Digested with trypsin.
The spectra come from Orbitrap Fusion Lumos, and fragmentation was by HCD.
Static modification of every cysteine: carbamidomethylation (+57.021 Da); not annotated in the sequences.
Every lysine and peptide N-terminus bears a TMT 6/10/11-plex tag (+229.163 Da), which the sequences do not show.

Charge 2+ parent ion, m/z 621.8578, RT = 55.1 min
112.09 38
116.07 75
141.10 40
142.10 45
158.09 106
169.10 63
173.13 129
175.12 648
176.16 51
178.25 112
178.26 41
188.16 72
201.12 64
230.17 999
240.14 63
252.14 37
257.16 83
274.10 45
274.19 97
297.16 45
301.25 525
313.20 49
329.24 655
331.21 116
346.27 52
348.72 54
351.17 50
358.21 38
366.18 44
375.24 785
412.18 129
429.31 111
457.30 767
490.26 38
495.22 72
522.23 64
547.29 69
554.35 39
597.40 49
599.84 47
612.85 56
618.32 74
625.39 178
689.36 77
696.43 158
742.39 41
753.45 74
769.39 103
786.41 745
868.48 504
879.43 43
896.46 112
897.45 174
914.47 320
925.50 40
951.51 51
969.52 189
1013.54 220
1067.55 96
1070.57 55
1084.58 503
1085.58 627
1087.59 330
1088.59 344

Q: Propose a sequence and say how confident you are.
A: {"VQPAAGDTVR": 0.99}

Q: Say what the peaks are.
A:
- immonium R-NH3, 112.09
- PA-CO internal, 141.10
- y1-NH3, 158.09
- PA internal, 169.10
- TV-CO internal, 173.13
- y1, 175.12
- TV internal, 201.12
- cleaved tag, 230.17
- PAA internal, 240.14
- y2-NH3, 257.16
- GDT internal, 274.10
- y2, 274.19
- QPA internal, 297.16
- a1, 301.25
- b1, 329.24
- y3-NH3, 358.21
- y3, 375.24
- PAAGD internal, 412.18
- a2, 429.31
- b2, 457.30
- y4, 490.26
- y5, 547.29
- b3, 554.35
- a4, 597.40
- precursor-H2O++, 612.85
- y6, 618.32
- b4, 625.39
- y7, 689.36
- b5, 696.43
- b6, 753.45
- y8-NH3, 769.39
- y8, 786.41
- b7, 868.48
- y9-H2O, 896.46
- y9-NH3, 897.45
- y9, 914.47
- b8-H2O, 951.51
- b8, 969.52